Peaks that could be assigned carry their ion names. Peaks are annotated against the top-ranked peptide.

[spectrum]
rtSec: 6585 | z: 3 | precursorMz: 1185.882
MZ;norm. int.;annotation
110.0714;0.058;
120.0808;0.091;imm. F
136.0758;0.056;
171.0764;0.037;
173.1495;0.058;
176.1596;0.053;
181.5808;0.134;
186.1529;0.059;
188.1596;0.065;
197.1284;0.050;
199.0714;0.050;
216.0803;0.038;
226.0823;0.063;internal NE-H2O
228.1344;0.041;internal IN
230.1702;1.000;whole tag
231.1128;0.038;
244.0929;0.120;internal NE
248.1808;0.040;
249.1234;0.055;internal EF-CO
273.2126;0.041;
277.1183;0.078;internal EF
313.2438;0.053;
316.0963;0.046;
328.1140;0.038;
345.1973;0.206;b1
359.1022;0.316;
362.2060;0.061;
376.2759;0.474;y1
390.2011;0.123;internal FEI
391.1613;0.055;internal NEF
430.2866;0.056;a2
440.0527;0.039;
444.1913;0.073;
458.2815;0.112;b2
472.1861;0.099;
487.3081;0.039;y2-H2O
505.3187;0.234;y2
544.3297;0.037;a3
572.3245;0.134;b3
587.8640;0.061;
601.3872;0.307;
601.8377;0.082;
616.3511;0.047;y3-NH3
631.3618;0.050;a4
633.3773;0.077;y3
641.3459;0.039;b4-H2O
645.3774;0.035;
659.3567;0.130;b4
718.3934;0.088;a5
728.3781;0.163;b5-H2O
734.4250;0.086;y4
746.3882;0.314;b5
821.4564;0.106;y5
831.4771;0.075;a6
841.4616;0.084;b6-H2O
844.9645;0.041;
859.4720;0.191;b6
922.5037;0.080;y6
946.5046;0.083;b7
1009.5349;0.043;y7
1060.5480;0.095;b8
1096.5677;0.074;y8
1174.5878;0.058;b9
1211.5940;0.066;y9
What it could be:
  [TMT6plex]-DINSSISNNS[Phospho]EEINEFEIDSSTSTQEK[TMT6plex] (confidence 0.99)
PTMs: a TMT 6/10/11-plex tag on the N-terminus, phosphorylation on S10 and a TMT 6/10/11-plex tag on K27
Chemical formula: C138[13C]8H234N35[15N]2O63P
Calculated monoisotopic mass: 3554.6191 Da
Intensity explained: 71%
Bonds covered: 18 of 26
Source protein: ethanolamine-phosphate cytidylyltransferase (PF3D7_1347700, Q8IDM2)
Residues: 101-127

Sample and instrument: organism=Plasmodium falciparum 3D7. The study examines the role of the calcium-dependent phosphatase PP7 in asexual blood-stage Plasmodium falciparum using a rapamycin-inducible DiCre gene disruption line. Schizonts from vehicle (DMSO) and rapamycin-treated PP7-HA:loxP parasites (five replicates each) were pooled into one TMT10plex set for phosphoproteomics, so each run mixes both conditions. Sample details: strain: 3D7 DiCre PP7-HA:loxP; material: schizonts (saponin-lysed parasite pellet); medium: RPMI 1640 with Albumax II in human erythrocytes; extract: SMOAC phosphopeptide enrichment, basic reversed-phase fractionation; tmt channels: vehicle (DMSO) vs rapamycin-induced PP7 disruption, 5 each; fraction: fraction 4. Proteolysis was carried out with trypsin. Precursors were fragmented using HCD; instrument: Orbitrap Eclipse.